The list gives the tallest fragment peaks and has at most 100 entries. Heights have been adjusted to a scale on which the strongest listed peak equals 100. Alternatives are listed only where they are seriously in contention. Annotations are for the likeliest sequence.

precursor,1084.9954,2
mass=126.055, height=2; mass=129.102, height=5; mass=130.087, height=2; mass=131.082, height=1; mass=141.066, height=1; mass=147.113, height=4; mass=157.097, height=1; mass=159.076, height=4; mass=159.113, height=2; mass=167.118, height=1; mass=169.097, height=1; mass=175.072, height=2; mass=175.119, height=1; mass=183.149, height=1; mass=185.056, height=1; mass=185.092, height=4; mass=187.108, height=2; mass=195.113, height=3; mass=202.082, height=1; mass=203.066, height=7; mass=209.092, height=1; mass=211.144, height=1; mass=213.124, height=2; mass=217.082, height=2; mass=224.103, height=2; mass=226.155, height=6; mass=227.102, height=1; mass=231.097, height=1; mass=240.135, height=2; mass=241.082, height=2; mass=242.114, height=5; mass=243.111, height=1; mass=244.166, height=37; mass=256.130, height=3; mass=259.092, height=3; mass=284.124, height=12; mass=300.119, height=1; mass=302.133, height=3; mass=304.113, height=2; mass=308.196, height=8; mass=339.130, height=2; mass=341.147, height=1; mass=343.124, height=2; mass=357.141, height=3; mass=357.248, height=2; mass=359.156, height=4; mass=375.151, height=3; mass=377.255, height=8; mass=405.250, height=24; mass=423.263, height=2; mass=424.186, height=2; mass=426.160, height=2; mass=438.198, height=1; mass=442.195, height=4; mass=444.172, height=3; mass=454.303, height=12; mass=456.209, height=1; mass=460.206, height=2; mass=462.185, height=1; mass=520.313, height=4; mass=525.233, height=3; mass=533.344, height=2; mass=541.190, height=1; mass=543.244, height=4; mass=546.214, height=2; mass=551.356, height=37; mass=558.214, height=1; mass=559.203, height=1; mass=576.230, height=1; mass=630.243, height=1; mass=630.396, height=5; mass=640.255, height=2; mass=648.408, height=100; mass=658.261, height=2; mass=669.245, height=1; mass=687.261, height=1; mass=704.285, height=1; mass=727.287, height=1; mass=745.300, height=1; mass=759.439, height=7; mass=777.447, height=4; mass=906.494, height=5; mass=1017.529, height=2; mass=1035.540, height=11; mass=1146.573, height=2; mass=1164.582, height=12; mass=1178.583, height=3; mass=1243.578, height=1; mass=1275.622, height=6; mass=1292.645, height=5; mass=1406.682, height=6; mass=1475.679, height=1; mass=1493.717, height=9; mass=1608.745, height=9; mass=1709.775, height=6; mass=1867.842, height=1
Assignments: {"y1-H2O+": 129.10, "y1-NH3+": 130.09, "internal GT-CO": 131.08, "internal GT-H2O": 141.07, "y1+": 147.11, "internal VG": 157.10, "internal GT": 159.08, "internal SV-CO": 159.11, "internal PP-CO": 167.12, "internal SV-H2O": 169.10, "a2+": 175.07, "internal PL-CO": 183.15, "b2-H2O+": 185.06, "internal SV": 187.11, "internal PP": 195.11, "internal SN": 202.08, "b2+": 203.07, "internal EP-H2O": 209.09, "internal PL": 211.14, "internal TD": 217.08, "y2-H2O+": 226.16, "internal EP": 227.10, "internal EE-CO": 231.10, "internal EE-H2O": 241.08, "internal NQ": 243.11, "y2+": 244.17, "internal EE": 259.09, "b3-H2O+": 284.12, "b3+": 302.13, "internal TDS": 304.11, "internal PPL": 308.20, "b4-H2O+": 341.15, "y3+": 357.25, "b4+": 359.16, "internal GTTD": 375.15, "internal PPPL": 405.25, "b5-H2O+": 442.20, "y4+": 454.30, "b5+": 460.21, "b6-H2O+": 543.24, "y5+": 551.36, "y6+": 648.41, "b7-H2O+": 658.26, "b8-H2O+": 745.30, "y7-H2O+": 759.44, "y7+": 777.45, "y8+": 906.49, "y9-H2O+": 1017.53, "y9+": 1035.54, "y10-H2O+": 1146.57, "y10+": 1164.58, "y11-NH3+": 1275.62, "y11+": 1292.65, "y12+": 1406.68, "y13+": 1493.72, "y14+": 1608.75, "y15+": 1709.78, "y17+": 1867.84}
Putative IDs:
1. DSVGTTDSNQEEEEPPPLPK (confidence 0.99)
Precursor error: +0.3 ppm; Share of listed intensity explained: 83%; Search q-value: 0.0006

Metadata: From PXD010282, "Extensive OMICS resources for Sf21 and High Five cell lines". Species in the dataset: Spodoptera frugiperda and Trichoplusia ni. Conditions of this sample: strain: Sf21; material: cells; extract: tryptic peptides, high pH reversed-phase prefractionated; method: MaxQuant Andromeda peak list, HCD FTMS. Digestion of the proteins employed trypsin. Where isotope peaks gave a fragment's charge, it was converted to its singly charged m/z.